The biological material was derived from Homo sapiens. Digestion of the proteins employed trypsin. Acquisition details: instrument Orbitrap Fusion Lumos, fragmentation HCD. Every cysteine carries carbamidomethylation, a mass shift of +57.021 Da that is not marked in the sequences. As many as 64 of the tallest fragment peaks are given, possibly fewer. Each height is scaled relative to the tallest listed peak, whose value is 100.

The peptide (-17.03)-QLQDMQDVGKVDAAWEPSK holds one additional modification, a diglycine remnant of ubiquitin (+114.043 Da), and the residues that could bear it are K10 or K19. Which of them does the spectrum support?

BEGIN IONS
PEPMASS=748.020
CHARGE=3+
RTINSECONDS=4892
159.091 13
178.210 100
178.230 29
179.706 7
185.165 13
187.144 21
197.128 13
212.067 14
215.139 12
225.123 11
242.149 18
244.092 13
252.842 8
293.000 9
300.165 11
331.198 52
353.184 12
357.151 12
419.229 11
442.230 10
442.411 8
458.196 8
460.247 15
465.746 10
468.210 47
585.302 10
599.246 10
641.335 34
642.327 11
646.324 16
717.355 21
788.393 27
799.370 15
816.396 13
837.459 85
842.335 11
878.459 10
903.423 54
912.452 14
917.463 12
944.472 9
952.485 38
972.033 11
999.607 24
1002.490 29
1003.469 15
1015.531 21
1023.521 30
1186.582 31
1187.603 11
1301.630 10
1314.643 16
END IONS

Compatible with y3 at 331.198, y8 at 903.423 and y9 at 1002.490: K10. Not compatible: K19. Modification site K10, peptide (-17.03)-QLQDMQDVGK(+114.04)VDAAWEPSK.

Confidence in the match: very high
Ion assignments:
| m/z | ion |
|---|---|
| 331.198 | y3 |
| 460.247 | y4 |
| 646.324 | y5 |
| 717.355 | y6 |
| 788.393 | y7 |
| 903.423 | y8 |
| 1002.490 | y9 |
| 225.123 | b2 |
| 353.184 | b3 |
| 468.210 | b4 |
| 599.246 | b5 |
| 842.335 | b7 |
| 442.230 | y4-H2O |
| 642.327 | y11-H2O^2 |
| 197.128 | a2 |
| 159.091 | W immonium |